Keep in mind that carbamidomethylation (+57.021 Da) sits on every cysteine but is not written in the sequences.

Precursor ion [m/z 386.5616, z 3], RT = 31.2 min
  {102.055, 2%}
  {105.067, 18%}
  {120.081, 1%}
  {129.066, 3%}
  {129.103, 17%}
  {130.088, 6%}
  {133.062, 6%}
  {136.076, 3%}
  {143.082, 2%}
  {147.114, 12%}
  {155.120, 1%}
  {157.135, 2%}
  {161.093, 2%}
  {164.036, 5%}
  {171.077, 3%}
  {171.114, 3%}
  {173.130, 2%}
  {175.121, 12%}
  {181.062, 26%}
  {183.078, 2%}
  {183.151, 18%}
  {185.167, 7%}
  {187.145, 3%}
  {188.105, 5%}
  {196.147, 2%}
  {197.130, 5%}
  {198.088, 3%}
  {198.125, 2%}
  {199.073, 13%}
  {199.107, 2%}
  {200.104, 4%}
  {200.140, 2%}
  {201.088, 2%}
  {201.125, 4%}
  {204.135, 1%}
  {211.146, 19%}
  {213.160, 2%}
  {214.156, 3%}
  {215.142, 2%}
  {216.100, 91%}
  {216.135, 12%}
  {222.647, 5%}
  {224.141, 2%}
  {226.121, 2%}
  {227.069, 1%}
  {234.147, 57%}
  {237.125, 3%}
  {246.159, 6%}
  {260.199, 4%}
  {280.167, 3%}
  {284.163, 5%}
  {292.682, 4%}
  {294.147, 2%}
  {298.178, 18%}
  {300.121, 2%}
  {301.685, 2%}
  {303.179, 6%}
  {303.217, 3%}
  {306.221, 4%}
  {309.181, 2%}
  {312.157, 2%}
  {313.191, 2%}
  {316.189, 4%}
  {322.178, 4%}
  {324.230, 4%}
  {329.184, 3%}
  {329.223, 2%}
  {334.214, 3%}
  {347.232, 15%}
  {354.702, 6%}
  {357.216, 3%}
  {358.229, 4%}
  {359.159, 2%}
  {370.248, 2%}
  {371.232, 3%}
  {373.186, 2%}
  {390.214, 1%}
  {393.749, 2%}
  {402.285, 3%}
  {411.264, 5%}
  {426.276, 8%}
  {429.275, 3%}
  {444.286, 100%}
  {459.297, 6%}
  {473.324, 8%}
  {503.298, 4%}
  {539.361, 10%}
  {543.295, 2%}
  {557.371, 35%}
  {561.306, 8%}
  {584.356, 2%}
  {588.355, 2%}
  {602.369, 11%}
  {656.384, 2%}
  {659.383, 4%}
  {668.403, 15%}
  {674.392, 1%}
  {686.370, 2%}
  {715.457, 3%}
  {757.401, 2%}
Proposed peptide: AGLNSLEAVKR
Confidence in the match: 0.90
Chemical formula: C49H88N16O16
Explained intensity: 8%
Bond coverage: 7 of 10
Source protein: Tropomyosin alpha-4 chain (TPM4, P67936)
Location: 2-12
Fragment annotation:
- Imm-E, 102.055
- b2, 129.066
- y1, 175.121
- a3, 214.156
- b3-H2O, 224.141
- y5-H2O²⁺, 292.682
- y5²⁺, 301.685
- y2, 303.217
- y6²⁺, 358.229
- y3, 402.285
- y4, 473.324
- y5-H2O, 584.356
- y5, 602.369
- y6, 715.457

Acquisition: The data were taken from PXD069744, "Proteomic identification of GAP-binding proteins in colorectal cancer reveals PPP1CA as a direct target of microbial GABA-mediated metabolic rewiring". Organism: Homo sapiens. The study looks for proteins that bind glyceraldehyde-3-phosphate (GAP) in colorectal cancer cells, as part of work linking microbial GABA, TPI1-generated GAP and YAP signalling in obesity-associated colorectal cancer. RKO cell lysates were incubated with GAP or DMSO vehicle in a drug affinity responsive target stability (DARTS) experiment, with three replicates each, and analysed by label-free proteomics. Conditions of this sample: strain: RKO; material: cell lysate; health: colorectal cancer; treatment: vehicle (DMSO). Digestion was done with trypsin. Note that the data were acquired on Orbitrap Fusion Lumos with HCD fragmentation.